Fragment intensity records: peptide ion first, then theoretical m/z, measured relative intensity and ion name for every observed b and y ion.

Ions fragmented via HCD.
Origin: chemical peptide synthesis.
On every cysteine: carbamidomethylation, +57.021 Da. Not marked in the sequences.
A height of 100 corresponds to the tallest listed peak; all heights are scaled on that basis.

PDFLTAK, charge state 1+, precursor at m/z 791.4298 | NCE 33
> (147.113 17) = y1
> (213.087 50) = b2
> (218.150 13) = y2
> (319.198 40) = y3
> (360.155 100) = b3
> (432.282 15) = y4
> (473.239 18) = b4
> (574.287 14) = b5
> (579.350 28) = y5
> (645.324 7) = b6
> (694.377 4) = y6

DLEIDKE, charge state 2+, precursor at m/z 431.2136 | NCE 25
> (148.060 23) = y1
> (229.118 51) = b2
> (276.155 10) = y2
> (358.161 20) = b3
> (373.700 4) = y6^2
> (391.182 19) = y3
> (504.266 46) = y4
> (633.309 100) = y5

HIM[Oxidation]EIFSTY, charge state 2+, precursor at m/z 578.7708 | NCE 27
> (182.081 99) = y1
> (251.150 10) = b2
> (264.118 1) = b4^2
> (283.129 66) = y2
> (320.660 19) = b5^2
> (370.161 8) = y3
> (394.194 5) = b6^2
> (398.186 5) = b3
> (437.710 5) = b7^2
> (517.229 3) = y4
> (527.228 32) = b4
> (640.312 100) = b5
> (787.381 86) = b6
> (874.413 29) = b7
> (975.460 18) = b8

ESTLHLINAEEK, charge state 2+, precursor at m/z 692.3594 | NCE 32
> (147.113 44) = y1
> (217.082 8) = b2
> (276.155 58) = y2
> (318.130 29) = b3
> (405.198 10) = y3
> (431.214 4) = b4
> (454.745 4) = b8^2
> (476.235 18) = y4
> (477.256 87) = y8^2
> (490.264 3) = b9^2
> (533.798 22) = y9^2
> (568.273 47) = b5
> (584.322 23) = y10^2
> (590.278 49) = y5
> (627.838 21) = y11^2
> (681.357 47) = b6
> (703.362 78) = y6
> (794.441 27) = b7
> (816.446 99) = y7
> (908.484 13) = b8
> (953.505 100) = y8
> (979.521 22) = b9
> (1066.589 15) = y9
> (1108.563 25) = b10
> (1167.637 8) = y10
> (1237.606 13) = b11
> (1254.669 2) = y11

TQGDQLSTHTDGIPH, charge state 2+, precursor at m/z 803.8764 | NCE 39
> (156.077 100) = y1
> (230.114 28) = b2
> (253.130 98) = y2
> (287.135 5) = b3
> (402.162 6) = b4
> (423.235 3) = y4
> (530.221 3) = b5
> (538.262 2) = y5
> (639.310 2) = y6
> (643.305 2) = b6
> (776.369 2) = y7
> (964.448 2) = y9
> (968.443 2) = b9
> (1069.491 2) = b10
> (1241.539 4) = b12
> (1354.623 1) = b13

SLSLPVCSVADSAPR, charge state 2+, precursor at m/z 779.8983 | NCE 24
> (201.123 12) = b2
> (272.172 5) = y2
> (288.155 25) = b3
> (343.209 2) = y3
> (401.239 6) = b4
> (430.241 5) = y4
> (498.292 1) = b5
> (545.268 4) = y5
> (579.782 79) = y11^2
> (597.361 1) = b6
> (616.305 7) = y6
> (636.324 17) = y12^2
> (679.840 4) = y13^2
> (715.373 3) = y7
> (802.405 8) = y8
> (962.436 13) = y9
> (1061.504 5) = y10
> (1158.557 100) = y11
> (1271.641 3) = y12
> (1358.673 5) = y13

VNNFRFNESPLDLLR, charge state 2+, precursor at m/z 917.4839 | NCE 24
> (175.119 28) = y1
> (214.119 3) = b2
> (288.203 4) = y2
> (328.162 6) = b3
> (401.287 100) = y3
> (516.314 4) = y4
> (631.331 10) = b5
> (717.344 9) = b12^2
> (726.451 6) = y6
> (773.886 3) = b13^2
> (810.928 4) = y13^2
> (813.483 27) = y7
> (830.428 4) = b14^2
> (1021.485 23) = b8
> (1056.568 4) = y9
> (1108.517 7) = b9
> (1203.637 9) = y10
> (1433.681 39) = b12
> (1659.849 9) = b14

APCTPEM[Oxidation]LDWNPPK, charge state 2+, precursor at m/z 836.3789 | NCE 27
> (147.113 2) = y1
> (169.097 11) = b2
> (244.166 11) = y2
> (329.128 30) = b3
> (341.218 100) = y3
> (430.175 47) = b4
> (455.261 11) = y4
> (621.795 28) = y10^2
> (641.341 19) = y5
> (656.271 2) = b6
> (672.319 9) = y11^2
> (752.334 9) = y12^2
> (756.367 8) = y6
> (800.860 53) = y13^2
> (803.306 2) = b7
> (869.452 6) = y7
> (916.390 5) = b8
> (1016.487 7) = y8
> (1031.417 13) = b9
> (1145.530 4) = y9
> (1217.497 4) = b10
> (1242.582 98) = y10
> (1331.539 23) = b11
> (1343.630 22) = y11
> (1503.661 9) = y12

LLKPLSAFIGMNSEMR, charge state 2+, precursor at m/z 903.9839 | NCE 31
> (175.119 4) = y1
> (227.175 4) = b2
> (306.159 6) = y2
> (452.323 2) = b4
> (522.234 2) = y4
> (565.407 1) = b5
> (636.277 2) = y5
> (726.852 6) = y13^2
> (767.317 3) = y6
> (790.900 17) = y14^2
> (824.339 21) = y7
> (847.442 1) = y15^2
> (937.423 11) = y8
> (983.629 2) = b9
> (1084.491 15) = y9
> (1155.529 14) = y10
> (1242.561 23) = y11
> (1355.645 8) = y12
> (1452.697 100) = y13
> (1580.792 3) = y14

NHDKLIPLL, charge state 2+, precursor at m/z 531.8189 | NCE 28
> (132.102 9) = y1
> (245.186 10) = y2
> (252.109 25) = b2
> (342.239 97) = y3
> (361.203 5) = b6^2
> (367.136 5) = b3
> (409.730 59) = b7^2
> (455.323 4) = y4
> (466.272 53) = b8^2
> (474.797 13) = y8^2
> (495.231 6) = b4
> (608.315 27) = b5
> (696.502 2) = y6
> (721.399 100) = b6
> (811.529 14) = y7
> (818.452 8) = b7
> (931.536 7) = b8

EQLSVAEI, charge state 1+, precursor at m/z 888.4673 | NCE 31
> (258.108 100) = b2
> (261.145 8) = y2
> (332.182 9) = y3
> (371.193 29) = b3
> (431.250 4) = y4
> (458.225 17) = b4
> (557.293 5) = b5
> (628.330 13) = b6
> (757.373 5) = b7

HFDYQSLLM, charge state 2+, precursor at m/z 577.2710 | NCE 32
> (150.058 100) = y1
> (263.142 78) = y2
> (285.135 15) = b2
> (346.145 14) = b5^2
> (400.162 15) = b3
> (563.225 22) = b4
> (691.283 32) = b5
> (778.315 85) = b6
> (891.400 48) = b7
> (1004.484 19) = b8

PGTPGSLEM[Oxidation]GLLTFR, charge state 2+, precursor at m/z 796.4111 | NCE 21
> (155.081 3) = b2
> (175.119 3) = y1
> (256.129 15) = b3
> (322.187 3) = y2
> (423.235 6) = y3
> (497.235 2) = b6
> (536.319 4) = y4
> (610.320 3) = b7
> (620.324 6) = y11^2
> (668.850 100) = y12^2
> (719.374 19) = y13^2
> (739.362 4) = b8
> (747.885 2) = y14^2
> (853.460 5) = y7
> (886.398 1) = b9
> (982.503 6) = y8
> (1095.587 3) = y9
> (1182.619 2) = y10
> (1239.640 2) = y11
> (1270.635 1) = b13
> (1336.693 12) = y12

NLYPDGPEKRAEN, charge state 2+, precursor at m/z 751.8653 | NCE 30
> (133.061 7) = y1
> (228.134 62) = b2
> (391.198 59) = b3
> (450.730 16) = y8^2
> (489.242 3) = y4
> (508.244 5) = y9^2
> (556.770 95) = y10^2
> (617.337 8) = y5
> (638.302 60) = y11^2
> (685.839 5) = b12^2
> (694.844 4) = y12^2
> (843.432 5) = y7
> (900.453 40) = y8
> (1015.480 8) = y9
> (1112.533 100) = y10
> (1275.596 10) = y11